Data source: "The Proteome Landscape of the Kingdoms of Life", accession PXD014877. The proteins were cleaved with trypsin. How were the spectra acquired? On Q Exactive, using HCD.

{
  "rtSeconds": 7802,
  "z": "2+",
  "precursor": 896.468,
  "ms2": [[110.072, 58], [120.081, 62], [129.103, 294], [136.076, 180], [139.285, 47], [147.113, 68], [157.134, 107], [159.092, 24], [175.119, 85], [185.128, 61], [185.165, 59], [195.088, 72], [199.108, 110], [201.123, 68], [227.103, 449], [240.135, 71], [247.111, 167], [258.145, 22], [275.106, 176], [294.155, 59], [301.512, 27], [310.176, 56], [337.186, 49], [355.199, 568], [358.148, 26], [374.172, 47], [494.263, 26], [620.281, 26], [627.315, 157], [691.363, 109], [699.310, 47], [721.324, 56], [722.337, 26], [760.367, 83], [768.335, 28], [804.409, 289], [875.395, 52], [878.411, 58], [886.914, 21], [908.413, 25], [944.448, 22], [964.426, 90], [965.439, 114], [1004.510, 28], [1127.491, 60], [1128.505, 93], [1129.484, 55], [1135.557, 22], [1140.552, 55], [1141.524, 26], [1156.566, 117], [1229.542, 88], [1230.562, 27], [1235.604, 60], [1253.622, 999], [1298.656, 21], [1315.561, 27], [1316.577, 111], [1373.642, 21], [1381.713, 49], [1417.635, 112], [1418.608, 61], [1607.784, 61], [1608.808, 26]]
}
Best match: ALPEKPPAIDWTYYK
Reliability: almost certain
Monoisotopic mass: 1790.9243 Da
Intensity explained: 53%
Bond coverage: 8 of 14
Protein's organism: Gallus gallus
Neutral mass: 1790.921 Da
Specificity: one end was not made by the enzyme
Order taken from the database: A1-L2, P3-E4, P7-I9, W11-Y13
Fragment assignments: 129.10 is y1-H2O | 136.08 is Y immonium | 147.11 is y1 | 157.13 is a2 | 159.09 is W immonium | 185.13 is b2 | 310.18 is y2 | 337.19 is int. PEK-H2O | 355.20 is int. PEK | 494.26 is int. PPAID | 627.32 is y10 2+ | 691.36 is y11 2+ | 760.37 is y5 | 804.41 is y13 2+ | 875.40 is y6 | 1156.57 is y9 | 1235.60 is y10-H2O | 1253.62 is y10 | 1381.71 is y11